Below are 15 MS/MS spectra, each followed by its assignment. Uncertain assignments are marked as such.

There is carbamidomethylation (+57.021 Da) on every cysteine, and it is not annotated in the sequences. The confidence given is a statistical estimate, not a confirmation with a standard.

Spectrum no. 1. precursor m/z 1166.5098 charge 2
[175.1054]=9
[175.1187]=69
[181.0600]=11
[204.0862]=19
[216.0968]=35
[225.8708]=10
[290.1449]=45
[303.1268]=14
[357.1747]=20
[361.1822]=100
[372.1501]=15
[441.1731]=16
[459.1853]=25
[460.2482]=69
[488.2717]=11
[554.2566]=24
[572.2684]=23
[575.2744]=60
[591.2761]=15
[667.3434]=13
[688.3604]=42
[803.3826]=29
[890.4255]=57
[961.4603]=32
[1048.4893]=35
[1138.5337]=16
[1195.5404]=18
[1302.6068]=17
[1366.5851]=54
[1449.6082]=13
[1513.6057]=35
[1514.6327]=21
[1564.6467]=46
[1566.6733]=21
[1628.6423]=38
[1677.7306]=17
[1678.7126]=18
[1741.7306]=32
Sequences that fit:
1. SQSSSLLDM(+15.99)GNM(+15.99)SASDLDVADR isolated at M+1 | 0.99
Assignments: y3 (361.1822); y1 (175.1187); y4 (460.2482); y5 (575.2744); y8 (890.4255); y13 (1366.5851); y15-64 (1564.6467); y2 (290.1449); y6 (688.3604); y15 (1628.6423); y10 (1048.4893); b2 (216.0968); y14 (1513.6057); y9 (961.4603); y16 (1741.7306); y7 (803.3826); b5-18 (459.1853); b6-18 (572.2684); y14 13C (1514.6327); y11 (1195.5404); y16-64 13C (1678.7126); y16-64 (1677.7306); b4-18 (372.1501); b3 (303.1268); y14-64 (1449.6082)

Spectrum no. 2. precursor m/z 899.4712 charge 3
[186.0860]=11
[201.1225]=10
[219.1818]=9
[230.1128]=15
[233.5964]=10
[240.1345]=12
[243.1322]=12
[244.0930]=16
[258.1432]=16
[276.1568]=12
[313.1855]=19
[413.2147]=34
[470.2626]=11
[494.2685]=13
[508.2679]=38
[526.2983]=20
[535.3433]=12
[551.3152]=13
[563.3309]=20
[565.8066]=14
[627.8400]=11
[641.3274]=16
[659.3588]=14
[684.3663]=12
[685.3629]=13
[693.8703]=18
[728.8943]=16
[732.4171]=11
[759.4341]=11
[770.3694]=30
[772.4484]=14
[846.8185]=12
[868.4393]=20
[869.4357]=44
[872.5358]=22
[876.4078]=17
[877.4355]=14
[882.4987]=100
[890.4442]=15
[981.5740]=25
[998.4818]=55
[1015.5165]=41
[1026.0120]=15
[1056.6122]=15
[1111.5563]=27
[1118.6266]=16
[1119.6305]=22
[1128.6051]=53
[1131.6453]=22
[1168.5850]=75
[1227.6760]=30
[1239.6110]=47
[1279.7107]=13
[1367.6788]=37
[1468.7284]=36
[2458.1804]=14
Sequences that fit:
1. KQAAM(+15.99)ILNELVTGAAGLEVEDLHEK isolated at M+1 | 0.99
Assignments: y10 (1168.5850); y8 (998.4818); b10 (1128.6051); y11 (1239.6110); y7 (869.4357); b9 (1015.5165); b9(2+) (508.2679); y13 (1367.6788); y14 (1468.7284); y3 (413.2147); b11 (1227.6760); y6 (770.3694); y9 (1111.5563); y4 (526.2983); int AAGL (313.1855); int NE (244.0930); b14(2+) (728.8943); y5 (641.3274); y2-18 (258.1432); int TGA (230.1128); b7 (772.4484); b6 (659.3588); b2-17 (240.1345); int EL (243.1322); y2 (276.1568); int ILNE (470.2626); int VT (201.1225)

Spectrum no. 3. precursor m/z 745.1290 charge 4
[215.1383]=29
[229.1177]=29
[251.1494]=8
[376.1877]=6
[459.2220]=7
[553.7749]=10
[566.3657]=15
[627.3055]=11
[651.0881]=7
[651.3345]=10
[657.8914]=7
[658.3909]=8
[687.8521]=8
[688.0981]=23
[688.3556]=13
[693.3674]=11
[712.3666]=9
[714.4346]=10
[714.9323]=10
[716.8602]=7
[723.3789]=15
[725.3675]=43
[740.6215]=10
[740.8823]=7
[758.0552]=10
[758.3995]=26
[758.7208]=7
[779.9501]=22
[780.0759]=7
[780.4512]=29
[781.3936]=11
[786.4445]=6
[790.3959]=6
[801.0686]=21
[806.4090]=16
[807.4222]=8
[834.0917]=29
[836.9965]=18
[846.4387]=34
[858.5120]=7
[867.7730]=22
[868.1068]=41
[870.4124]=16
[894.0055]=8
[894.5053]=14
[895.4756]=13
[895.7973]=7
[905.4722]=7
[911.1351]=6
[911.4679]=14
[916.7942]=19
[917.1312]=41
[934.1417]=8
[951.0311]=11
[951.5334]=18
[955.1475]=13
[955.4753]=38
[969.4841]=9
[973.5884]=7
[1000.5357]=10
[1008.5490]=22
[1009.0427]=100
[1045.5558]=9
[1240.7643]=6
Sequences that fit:
1. LDFTVEHDSLKIEPVFHVM(+15.99)GFSVTGR isolated at M+1 | 0.99
Assignments: y13(2+) (725.3675); y23(3+) 13C (868.1068); y24(3+) 13C (917.1312); y25(3+) 13C (955.4753); y15(2+) (846.4387); y22(3+) (834.0917); b2 (229.1177); y20(3+) 13C (758.3995); y24(4+) 13C (688.0981); y23(3+) (867.7730); y21(3+) (801.0686); y24(3+) (916.7942); y8 (870.4124); y8-64 (806.4090); y7 (723.3789); y25(3+) (955.1475); y24(4+) 13C2 (688.3556); y13-64(2+) (693.3674); y11(2+) (627.3055); y20(3+) (758.0552); parent-17(4+) (740.6215); y23(4+) 13C (651.3345); y10(2+) (553.7749); y9 (969.4841); y19(3+) (712.3666); y8-64 13C (807.4222); y24(4+) (687.8521); b4-18 (459.2220); parent-17(4+) 13C (740.8823); y9-64 (905.4722); y13-17(2+) (716.8602); y20(3+) 13C2 (758.7208); y23(4+) (651.0881); b3 (376.1877)

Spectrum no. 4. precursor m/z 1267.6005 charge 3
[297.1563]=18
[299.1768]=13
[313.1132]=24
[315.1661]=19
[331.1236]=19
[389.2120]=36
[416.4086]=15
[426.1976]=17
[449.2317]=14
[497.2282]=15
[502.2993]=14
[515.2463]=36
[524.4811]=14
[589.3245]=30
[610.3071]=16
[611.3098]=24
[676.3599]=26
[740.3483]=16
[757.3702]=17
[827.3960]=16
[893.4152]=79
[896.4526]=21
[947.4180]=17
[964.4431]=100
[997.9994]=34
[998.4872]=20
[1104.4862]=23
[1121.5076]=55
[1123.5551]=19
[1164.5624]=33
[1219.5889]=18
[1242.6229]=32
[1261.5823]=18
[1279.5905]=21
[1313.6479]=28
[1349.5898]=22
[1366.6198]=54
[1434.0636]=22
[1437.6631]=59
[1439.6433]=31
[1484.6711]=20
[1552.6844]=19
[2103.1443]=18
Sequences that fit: unknown

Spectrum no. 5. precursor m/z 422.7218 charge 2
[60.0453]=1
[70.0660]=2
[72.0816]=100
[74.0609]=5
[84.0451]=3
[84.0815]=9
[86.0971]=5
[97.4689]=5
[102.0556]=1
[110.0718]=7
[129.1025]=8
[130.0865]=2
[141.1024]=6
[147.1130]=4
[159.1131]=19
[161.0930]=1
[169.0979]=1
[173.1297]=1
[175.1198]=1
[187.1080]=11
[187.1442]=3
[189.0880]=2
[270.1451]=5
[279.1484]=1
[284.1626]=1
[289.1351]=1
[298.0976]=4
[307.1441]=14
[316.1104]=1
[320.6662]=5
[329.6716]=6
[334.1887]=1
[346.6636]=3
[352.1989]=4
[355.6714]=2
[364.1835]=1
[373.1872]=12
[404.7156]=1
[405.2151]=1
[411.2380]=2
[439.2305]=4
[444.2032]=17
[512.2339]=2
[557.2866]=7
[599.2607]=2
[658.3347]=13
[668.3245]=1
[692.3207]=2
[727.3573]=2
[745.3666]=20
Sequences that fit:
1. VSTLHCK | 0.99
Error: +2.1 ppm
Assignments: imm(V) (72.0816); y6 (745.3666); a2 (159.1131); y3 (444.2032); y2 (307.1441); y5 (658.3347); y6(2+) (373.1872); b2 (187.1080); imm(K-17) (84.0815); y1-18 (129.1025); imm(H) (110.0718); y4 (557.2866); y5(2+) (329.6716); imm(T) (74.0609); imm(L/I) (86.0971); y5-18(2+) (320.6662); b3-18 (270.1451); int STLH (439.2305); int HC (298.0976); int TLH (352.1989); y1 (147.1130); y1-17 (130.0865); int ST (189.0880); int TLHC (512.2339); y6-18 (727.3573); y4(2+) (279.1484); int ST-28 (161.0930); y2-18 (289.1351); y6-18(2+) (364.1835); b2-18 (169.0979); imm(S) (60.0453); int TLH-18 (334.1887)

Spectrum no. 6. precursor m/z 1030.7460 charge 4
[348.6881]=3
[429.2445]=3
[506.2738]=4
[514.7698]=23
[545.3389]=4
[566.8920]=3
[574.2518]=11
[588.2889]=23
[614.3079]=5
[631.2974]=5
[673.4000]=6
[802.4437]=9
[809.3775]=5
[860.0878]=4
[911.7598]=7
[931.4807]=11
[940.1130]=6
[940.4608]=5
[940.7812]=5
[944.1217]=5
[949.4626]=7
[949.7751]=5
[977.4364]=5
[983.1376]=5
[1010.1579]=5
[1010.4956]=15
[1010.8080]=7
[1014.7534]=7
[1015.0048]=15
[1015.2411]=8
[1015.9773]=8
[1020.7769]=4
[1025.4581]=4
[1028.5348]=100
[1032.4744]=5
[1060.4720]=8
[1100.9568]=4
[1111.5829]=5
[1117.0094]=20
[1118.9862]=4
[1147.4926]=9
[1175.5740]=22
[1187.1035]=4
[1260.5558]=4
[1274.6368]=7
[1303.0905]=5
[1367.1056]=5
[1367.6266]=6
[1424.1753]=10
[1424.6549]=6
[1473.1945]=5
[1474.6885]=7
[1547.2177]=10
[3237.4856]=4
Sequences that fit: no confident match

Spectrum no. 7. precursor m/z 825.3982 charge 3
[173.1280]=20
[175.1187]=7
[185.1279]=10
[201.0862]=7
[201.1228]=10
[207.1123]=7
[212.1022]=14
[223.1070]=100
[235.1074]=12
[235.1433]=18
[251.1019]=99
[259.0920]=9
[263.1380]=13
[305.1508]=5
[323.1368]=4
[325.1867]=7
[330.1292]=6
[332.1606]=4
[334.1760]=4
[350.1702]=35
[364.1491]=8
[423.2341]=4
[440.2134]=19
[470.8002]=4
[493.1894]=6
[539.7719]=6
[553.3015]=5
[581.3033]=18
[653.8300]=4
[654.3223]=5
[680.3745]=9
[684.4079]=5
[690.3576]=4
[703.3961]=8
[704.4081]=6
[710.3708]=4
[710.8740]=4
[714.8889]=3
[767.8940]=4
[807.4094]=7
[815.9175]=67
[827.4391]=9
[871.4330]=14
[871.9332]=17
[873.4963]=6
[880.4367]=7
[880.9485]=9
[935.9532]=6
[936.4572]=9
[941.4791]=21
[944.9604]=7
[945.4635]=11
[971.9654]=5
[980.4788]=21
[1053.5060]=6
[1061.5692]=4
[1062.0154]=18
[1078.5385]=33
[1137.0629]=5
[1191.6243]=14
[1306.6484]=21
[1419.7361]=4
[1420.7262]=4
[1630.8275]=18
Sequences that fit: no peptide assigned

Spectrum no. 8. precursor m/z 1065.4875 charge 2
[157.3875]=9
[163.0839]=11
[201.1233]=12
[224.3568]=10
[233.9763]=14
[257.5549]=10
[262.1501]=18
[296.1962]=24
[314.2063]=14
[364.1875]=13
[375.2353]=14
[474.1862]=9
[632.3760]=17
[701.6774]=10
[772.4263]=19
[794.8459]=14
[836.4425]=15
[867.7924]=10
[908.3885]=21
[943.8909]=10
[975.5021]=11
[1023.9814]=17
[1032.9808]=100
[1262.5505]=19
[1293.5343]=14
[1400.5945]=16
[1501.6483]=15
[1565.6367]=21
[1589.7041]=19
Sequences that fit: not identified

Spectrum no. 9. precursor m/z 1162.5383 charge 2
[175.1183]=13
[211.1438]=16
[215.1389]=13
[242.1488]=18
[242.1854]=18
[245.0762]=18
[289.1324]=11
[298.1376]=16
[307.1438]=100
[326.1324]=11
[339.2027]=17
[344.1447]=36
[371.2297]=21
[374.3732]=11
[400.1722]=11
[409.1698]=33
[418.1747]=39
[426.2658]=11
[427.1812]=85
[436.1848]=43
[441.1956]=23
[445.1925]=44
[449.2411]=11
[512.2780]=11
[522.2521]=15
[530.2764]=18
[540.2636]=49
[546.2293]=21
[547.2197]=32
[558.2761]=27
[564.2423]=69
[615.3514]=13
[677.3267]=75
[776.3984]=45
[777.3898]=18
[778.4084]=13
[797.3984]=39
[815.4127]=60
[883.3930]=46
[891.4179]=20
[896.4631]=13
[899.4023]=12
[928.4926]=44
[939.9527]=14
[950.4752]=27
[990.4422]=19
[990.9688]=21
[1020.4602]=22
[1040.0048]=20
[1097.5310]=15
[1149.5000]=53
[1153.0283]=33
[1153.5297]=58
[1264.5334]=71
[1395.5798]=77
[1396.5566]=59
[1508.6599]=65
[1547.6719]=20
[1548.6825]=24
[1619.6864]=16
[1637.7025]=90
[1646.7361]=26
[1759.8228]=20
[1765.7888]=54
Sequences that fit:
1. EDVTLKELMDEEDVLQECK isolated at M+1 | 0.99
Assignments: y2 (307.1438); y13 (1637.7025); b4-18 (427.1812); y11 (1395.5798); y5 (677.3267); y10 (1264.5334); y4 (564.2423); y12 (1508.6599); b7 (815.4127); parent-17(2+) (1153.5297); y14 (1765.7888); y9 (1149.5000); b5-18 (540.2636); y14(2+) (883.3930); y6 (776.3984); b8 (928.4926); b4 (445.1925); y3 (436.1848); y3-18 (418.1747); b7-18 (797.3984); b3 (344.1447); parent-18(2+) (1153.0283); y4-17 (547.2197); b5 (558.2761); b14 (1646.7361); b13 13C (1548.6825); y8 (1020.4602); y4-18 (546.2293); int LKE (371.2297); y17(2+) (1040.0048); b13 (1547.6719); y7 (891.4179); b15 (1759.8228); b2 (245.0762); int LK (242.1854); b9(2+) (530.2764); int LQ (242.1488); y6 13C (777.3898); y13-18 (1619.6864); y18(2+) (1097.5310); y15(2+) (939.9527); int TL (215.1389); b3-18 (326.1324); y2-18 (289.1324)

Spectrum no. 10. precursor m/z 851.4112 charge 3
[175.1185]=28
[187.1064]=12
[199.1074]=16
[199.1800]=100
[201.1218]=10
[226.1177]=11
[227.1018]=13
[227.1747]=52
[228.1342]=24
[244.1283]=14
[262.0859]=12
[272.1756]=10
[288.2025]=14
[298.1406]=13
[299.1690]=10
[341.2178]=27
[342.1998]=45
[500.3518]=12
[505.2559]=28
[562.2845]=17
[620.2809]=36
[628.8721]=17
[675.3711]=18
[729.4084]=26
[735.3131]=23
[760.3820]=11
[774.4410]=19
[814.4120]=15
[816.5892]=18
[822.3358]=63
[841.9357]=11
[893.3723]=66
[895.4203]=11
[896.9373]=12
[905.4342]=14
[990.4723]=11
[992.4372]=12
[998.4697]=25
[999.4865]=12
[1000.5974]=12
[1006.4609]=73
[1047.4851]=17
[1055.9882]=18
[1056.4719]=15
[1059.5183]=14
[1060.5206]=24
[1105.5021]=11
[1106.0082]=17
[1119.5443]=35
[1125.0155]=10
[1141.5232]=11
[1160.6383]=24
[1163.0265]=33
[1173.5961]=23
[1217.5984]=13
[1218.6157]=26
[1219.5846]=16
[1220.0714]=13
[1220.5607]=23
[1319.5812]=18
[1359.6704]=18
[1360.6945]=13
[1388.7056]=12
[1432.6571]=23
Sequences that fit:
1. ILDVDWCTSDKVILASDDGCIR isolated at M+1 | 0.99
Assignments: a2 (199.1800); y9 (1006.4609); y8 (893.3723); y7 (822.3358); b2 (227.1747); b3 (342.1998); y5 (620.2809); y10 (1119.5443); y20(2+) (1163.0265); y4 (505.2559); y1 (175.1185); y11 (1218.6157); y17(2+) (998.4697); y21(2+) 13C2 (1220.5607); y6 (735.3131); b12 (1432.6571); y18(2+) (1055.9882); y18-17(2+) (1047.4851); y19(2+) 13C (1106.0082); y21(2+) (1219.5846); y2 (288.2025); int DK (244.1283); y16(2+) (905.4342); y21(2+) 13C (1220.0714); int CT (262.0859); y16-17(2+) (896.9373); y19(2+) (1105.5021)

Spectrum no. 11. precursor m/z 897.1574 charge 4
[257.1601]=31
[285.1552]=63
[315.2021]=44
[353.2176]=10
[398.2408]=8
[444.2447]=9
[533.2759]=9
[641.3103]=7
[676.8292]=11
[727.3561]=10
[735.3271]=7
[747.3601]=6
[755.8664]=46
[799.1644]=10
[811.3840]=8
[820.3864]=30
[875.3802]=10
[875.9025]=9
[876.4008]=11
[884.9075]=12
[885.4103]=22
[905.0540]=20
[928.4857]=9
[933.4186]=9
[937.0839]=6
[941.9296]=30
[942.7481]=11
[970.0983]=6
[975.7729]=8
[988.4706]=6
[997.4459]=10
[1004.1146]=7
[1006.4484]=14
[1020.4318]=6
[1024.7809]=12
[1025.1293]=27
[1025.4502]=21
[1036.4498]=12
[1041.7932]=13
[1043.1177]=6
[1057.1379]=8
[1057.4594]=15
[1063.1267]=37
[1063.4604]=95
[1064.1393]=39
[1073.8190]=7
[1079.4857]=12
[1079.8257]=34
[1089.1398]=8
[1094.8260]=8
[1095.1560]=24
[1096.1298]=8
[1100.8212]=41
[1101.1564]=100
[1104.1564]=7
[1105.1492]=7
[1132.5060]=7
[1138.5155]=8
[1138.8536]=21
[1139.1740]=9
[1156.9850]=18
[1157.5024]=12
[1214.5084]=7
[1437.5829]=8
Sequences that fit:
1. GNILDM(+15.99)VLREDGEDENEEGTASEHGGQNKEPAK isolated at M+1 | 0.99
Assignments: y30(3+) 13C (1101.1564); y29(3+) 13C (1063.4604); b3 (285.1552); y15(2+) (755.8664); y3 (315.2021); y30(3+) (1100.8212); y29(3+) (1063.1267); a3 (257.1601); y16(2+) (820.3864); y18(2+) (941.9296); y28(3+) 13C (1025.1293); y17(2+) 13C (885.4103); y28(3+) 13C2 (1025.4502); y31(3+) 13C (1138.8536); y25(3+) (905.0540); y22(2+) (1156.9850); b19-18(2+) (1057.4594); y19(2+) (1006.4484); y22(2+) 13C (1157.5024); y17(2+) (884.9075); y28(3+) (1024.7809); y26(3+) (942.7481); y17-17(2+) (876.4008); y13(2+) (676.8292); y19-18(2+) (997.4459); y14(2+) (727.3561); y17-18(2+) (875.9025); y31(3+) 13C2 (1139.1740); y18-17(2+) (933.4186); y4 (444.2447); y10(2+) (533.2759); y9 (928.4857); y27(3+) (975.7729); b4 (398.2408); y16-18(2+) (811.3840); y31(3+) (1138.5155); y12(2+) (641.3103); y23(2+) (1214.5084)

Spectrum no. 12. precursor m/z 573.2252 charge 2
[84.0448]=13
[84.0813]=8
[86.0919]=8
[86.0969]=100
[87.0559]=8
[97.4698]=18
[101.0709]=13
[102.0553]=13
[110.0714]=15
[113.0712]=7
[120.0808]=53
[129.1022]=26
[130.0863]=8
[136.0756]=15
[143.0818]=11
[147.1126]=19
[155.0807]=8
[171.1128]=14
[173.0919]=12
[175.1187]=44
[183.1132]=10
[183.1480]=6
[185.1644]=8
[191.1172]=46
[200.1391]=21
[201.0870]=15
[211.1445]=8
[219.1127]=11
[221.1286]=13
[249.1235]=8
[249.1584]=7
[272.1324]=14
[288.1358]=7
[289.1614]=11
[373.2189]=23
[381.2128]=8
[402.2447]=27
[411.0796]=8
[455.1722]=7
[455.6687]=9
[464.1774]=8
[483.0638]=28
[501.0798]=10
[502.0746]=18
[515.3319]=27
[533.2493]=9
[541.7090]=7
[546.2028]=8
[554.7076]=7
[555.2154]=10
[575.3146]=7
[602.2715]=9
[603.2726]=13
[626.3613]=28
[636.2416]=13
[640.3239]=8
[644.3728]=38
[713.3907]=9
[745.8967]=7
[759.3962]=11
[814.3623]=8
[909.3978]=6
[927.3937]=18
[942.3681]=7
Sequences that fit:
1. (+42.01)-SY(+79.97)KY(+79.97)LNR | 0.75
2. (+42.01)-S(+79.97)YKY(+79.97)LNR | 0.15
3. (+42.01)-S(+79.97)Y(+79.97)KYLNR | 0.10
The peaks do not settle the modification site.
Assignments, taking the likeliest candidate: imm(L/I) (86.0969); y1 (175.1187); y3 (402.2447); imm(Y) (136.0756); y2-17 (272.1324); a1 (102.0553); y2 (289.1614); imm(K-17) (84.0813); imm(N) (87.0559)

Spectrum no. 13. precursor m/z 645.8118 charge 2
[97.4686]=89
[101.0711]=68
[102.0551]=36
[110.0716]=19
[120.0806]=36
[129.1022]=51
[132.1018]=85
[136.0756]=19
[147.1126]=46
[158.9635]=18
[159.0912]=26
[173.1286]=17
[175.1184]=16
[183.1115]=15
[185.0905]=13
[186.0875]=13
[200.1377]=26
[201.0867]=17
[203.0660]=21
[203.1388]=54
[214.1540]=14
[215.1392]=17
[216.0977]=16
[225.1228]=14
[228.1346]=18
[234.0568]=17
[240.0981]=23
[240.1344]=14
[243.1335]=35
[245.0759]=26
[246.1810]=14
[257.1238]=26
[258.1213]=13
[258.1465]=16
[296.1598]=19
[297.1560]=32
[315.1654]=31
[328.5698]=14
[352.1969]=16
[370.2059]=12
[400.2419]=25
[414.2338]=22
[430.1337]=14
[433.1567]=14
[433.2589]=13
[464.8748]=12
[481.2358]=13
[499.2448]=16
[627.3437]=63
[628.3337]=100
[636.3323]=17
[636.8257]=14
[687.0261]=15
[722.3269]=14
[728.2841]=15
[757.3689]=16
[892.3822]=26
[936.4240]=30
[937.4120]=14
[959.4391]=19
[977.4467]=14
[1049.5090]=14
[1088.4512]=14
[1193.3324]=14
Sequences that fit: no reliable match

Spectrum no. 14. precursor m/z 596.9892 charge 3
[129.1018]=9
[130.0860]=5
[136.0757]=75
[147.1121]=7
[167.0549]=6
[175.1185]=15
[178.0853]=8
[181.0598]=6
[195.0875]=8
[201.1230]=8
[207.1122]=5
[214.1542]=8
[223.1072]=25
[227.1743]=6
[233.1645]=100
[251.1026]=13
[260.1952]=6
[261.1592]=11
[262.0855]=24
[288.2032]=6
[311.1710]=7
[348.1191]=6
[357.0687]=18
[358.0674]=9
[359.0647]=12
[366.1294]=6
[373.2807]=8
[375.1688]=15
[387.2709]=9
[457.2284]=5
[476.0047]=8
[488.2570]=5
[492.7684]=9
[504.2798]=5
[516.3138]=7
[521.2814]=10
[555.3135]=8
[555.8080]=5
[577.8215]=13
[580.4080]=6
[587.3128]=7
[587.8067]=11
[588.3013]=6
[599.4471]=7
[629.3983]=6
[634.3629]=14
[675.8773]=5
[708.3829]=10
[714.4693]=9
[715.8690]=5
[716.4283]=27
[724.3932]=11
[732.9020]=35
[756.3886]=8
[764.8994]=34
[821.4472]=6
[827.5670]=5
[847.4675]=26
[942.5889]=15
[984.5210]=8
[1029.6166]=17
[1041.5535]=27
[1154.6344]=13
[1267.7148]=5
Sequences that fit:
1. FINM(+15.99)LLGHMSIEVLR | 0.99
Error: +1.8 ppm
Assignments: a2 (233.1645); y13-64(2+) (732.9020); y13(2+) (764.8994); y6 (716.4283); y9 (1041.5535); y7 (847.4675); int NM(+15.99) (262.0855); y1 (175.1185); int INM(+15.99) (375.1688); y11(2+) (634.3629); y10(2+) (577.8215); y10 (1154.6344); b2 (261.1592); y9(2+) (521.2814); y8(2+) (492.7684); y3 (387.2709); y13-17(2+) (756.3886); int GH (195.0875); y8 (984.5210); int SI (201.1230); y4 (516.3138); y5 (629.3983); int LL (227.1743); y14(2+) (821.4472); y2 (288.2032); y11 (1267.7148); int INM(+15.99)L (488.2570)

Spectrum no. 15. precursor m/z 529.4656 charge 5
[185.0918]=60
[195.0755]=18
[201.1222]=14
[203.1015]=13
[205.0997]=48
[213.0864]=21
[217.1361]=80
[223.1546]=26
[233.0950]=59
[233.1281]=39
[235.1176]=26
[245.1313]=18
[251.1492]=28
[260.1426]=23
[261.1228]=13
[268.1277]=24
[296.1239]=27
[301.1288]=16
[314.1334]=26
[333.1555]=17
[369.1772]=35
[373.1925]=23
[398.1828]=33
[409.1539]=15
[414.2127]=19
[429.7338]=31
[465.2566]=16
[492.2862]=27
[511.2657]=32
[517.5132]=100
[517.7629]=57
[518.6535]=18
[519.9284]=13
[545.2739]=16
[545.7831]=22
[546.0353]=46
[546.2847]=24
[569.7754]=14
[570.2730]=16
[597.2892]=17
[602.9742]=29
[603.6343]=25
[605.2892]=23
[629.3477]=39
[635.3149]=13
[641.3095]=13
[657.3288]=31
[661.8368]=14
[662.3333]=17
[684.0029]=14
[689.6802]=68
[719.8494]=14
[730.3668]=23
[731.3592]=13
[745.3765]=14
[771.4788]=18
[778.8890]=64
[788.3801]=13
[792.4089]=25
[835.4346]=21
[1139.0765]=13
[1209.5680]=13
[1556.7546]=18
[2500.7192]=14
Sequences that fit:
1. ETTMLPYHIPHLACSVYHMTLK isolated at M+1 | 0.99
Assignments: y17(3+) (689.6802); y13(2+) (778.8890); y5 (629.3477); int PYH (398.1828); int LPYH (511.2657); y16(3+) (657.3288); y15(3+) (602.9742); y4 (492.2862); b3-18 (314.1334); y6 (792.4089); y10(2+) (605.2892); y12(2+) (730.3668); b2-18 (213.0864); y14(2+) (835.4346); int YHI (414.2127); y13 (1556.7546); y11(2+) 13C (662.3333); y9(2+) 13C (570.2730); int PYHIPH (745.3765); y9(2+) (569.7754); y11(2+) (661.8368); y10 (1209.5680); a2 (203.1015)

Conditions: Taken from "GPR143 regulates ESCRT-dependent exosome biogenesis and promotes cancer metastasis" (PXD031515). Taxonomy: Homo sapiens. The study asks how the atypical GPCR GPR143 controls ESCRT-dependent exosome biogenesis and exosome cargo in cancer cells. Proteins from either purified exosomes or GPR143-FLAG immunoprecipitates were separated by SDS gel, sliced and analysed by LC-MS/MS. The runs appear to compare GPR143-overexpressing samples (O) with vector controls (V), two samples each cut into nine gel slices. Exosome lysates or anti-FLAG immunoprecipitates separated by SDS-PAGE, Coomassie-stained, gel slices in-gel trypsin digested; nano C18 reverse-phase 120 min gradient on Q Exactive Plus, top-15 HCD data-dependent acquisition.